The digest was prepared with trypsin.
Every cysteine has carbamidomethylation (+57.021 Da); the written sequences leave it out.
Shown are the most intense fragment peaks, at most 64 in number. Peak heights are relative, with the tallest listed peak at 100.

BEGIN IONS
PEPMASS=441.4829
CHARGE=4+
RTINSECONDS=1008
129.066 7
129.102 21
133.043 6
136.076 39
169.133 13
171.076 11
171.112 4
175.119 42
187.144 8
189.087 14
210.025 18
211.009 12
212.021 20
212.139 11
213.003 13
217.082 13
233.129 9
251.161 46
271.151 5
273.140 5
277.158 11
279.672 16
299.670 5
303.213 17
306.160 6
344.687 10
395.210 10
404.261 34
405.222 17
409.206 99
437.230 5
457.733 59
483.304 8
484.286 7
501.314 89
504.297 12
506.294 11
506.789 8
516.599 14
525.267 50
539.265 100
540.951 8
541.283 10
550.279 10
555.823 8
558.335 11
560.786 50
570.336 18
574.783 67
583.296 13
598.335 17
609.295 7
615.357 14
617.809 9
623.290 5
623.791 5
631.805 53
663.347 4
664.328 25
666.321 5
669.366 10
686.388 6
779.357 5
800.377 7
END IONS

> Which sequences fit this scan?
RGGNRFEPYANPTKR [99%]

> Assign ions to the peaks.
y1 +R 175.119
y2 +K 303.213
y3 +T 404.261
y4 +P 501.314
y4(2+) 251.161
y5 +N 615.357
y6 +A 686.388
b3 +RGG 271.151
b6(2+) +NRF 344.687
b7(2+) +E 409.206
b7(3+) 273.140
b8(2+) +P 457.733
b9(2+) +Y 539.265
b10(2+) +A 574.783
b11(2+) +N 631.805
y4-18 483.304
y4-17 484.286
y5-17 598.335
y5-17(2+) 299.670
y6-17 669.366
b7-17 800.377
b11-17(2+) 623.290
parent-17(4+) 437.230
Imm-Y 136.076
b11-17(2+) isotope 623.791